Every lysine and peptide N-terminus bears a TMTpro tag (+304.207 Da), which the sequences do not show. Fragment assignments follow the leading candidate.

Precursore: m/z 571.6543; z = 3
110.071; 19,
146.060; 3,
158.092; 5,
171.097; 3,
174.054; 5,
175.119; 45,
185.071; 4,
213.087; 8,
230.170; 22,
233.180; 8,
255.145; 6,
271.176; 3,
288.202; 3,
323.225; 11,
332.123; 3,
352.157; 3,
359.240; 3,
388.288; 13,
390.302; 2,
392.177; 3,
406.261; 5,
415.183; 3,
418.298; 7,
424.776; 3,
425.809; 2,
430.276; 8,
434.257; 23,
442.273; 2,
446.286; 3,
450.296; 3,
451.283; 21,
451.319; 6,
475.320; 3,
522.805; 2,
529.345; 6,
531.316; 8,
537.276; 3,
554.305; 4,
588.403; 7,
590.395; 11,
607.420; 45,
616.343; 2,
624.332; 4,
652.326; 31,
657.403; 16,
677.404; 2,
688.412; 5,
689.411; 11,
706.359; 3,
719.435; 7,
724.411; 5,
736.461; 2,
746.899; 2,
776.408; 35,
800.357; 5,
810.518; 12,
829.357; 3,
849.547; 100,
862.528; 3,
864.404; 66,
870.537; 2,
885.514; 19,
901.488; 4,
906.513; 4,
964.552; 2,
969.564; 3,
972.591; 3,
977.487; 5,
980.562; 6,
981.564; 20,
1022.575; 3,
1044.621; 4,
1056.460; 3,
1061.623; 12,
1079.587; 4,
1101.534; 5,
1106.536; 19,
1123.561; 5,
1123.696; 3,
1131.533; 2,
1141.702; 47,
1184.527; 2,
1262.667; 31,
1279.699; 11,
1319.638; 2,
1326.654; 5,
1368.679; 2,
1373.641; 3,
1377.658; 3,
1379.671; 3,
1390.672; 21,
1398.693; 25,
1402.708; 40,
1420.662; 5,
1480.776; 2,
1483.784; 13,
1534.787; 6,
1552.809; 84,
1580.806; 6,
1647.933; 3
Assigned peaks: 175.119 -> y1 +R | 607.420 -> y2 +K | 736.461 -> y3 +E | 849.547 -> y4 +L | 1061.623 -> y6 +PD | 531.316 -> y6(2+) | 1279.699 -> y7 +W(diox) | 434.257 -> b1 +E | 652.326 -> b2 +W(diox) | 864.404 -> b4 +PD | 977.487 -> b5 +L | 1106.536 -> b6 +E | 158.092 -> y1-NH3 | 590.395 -> y2-NH3 | 719.435 -> y3-NH3 | 522.805 -> y6-NH3(2+) | 1262.667 -> y7-NH3 | 406.261 -> a1 | 624.332 -> a2
Likeliest peptide: EW(diox)PDLEKR
Match confidence: fairly high, 90%
Mods: dioxidation on W2; Elemental formula: C64[13C]14H123N15[15N]4O23; Theoretical neutral mass: 1711.9390 Da; Cleavages seen: 6 of 7; Protein: 2-amino-3-carboxymuconate-6-semialdehyde decarboxylase (Acmsd, Q8R519); Species: Mus musculus; Measured neutral mass: 1711.941 Da

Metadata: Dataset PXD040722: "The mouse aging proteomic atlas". The sample was sourced from Mus musculus. Proteolytic enzyme: trypsin. Spectra from Orbitrap Fusion Lumos.